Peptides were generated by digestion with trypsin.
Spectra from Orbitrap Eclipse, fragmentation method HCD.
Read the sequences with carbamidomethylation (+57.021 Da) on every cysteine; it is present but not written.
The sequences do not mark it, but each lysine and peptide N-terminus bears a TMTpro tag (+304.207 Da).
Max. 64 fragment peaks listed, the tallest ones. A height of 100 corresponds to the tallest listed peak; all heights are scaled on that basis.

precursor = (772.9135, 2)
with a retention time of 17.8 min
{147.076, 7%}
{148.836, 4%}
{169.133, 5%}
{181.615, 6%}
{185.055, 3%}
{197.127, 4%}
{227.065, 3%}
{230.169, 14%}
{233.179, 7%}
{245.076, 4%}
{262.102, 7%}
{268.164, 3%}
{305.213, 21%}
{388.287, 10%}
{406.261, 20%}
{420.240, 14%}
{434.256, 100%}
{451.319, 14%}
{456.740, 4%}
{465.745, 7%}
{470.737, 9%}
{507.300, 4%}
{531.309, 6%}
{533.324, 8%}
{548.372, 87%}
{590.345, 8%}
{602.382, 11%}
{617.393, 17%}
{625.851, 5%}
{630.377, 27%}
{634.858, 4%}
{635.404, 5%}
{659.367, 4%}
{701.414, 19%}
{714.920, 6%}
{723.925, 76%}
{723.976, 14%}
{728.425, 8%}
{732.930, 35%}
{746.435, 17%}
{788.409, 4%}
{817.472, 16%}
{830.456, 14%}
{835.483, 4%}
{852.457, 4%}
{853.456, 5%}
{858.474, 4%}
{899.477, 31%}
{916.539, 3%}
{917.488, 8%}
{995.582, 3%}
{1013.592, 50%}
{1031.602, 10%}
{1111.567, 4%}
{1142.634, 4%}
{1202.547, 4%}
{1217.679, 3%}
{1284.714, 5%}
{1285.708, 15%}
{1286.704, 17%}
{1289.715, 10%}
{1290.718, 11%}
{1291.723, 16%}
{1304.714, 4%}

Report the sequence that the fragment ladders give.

Given a precursor m/z of 772.9135 and a charge of 2+, the neutral mass equals 1543.812 Da.

The y series goes from the C-terminus, and its starting value is water plus a proton (19.018):
y1 451.319: +432.301 = K(+304.21)
y2 548.372: +97.053 = P
y ion 1111.567: +563.195 = a gap, not read here
Going from the last y ion to the whole peptide (MH+): 433.25 = E with the terminal +304.21

b series, N-terminal residue first, counted from a proton (1.007):
b1 434.256: +433.249 = E with the terminal +304.21
b2 531.309: +97.053 = P
b3 630.377: +99.068 = V
b4 701.414: +71.037 = A
b5 830.456: +129.042 = E
Remaining mass between the last b ion and MH+ - H2O: 696.35 = a gap, not read here

Given the precursor mass, the b ion at 830.456 and the y ion at 548.372 break bonds that are 167.00 apart: S(+79.97)

The spectrum matches EPVAES[+79.9663]PK, whose calculated mass is 1543.814 Da.

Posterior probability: 0.99
Annotated peaks: b1+ (434.256), y2+ (548.372), prec-H3PO4++ (723.925), y7-H3PO4+ (1013.592), b6-H3PO4+ (899.477), b3+ (630.377), whole tag (305.213), a1+ (406.261), b4+ (701.414), y4-H3PO4+ (746.435), y3-H3PO4+ (617.393), y5-H3PO4+ (817.472), b5+ (830.456), y1+ (451.319), a3+ (602.382), b2+ (531.309), internal-PV-CO (169.133), y7+ (1111.567), y7-H3PO4++ (507.300), internal-PV (197.127), internal-PVA (268.164), y6-H3PO4+ (916.539)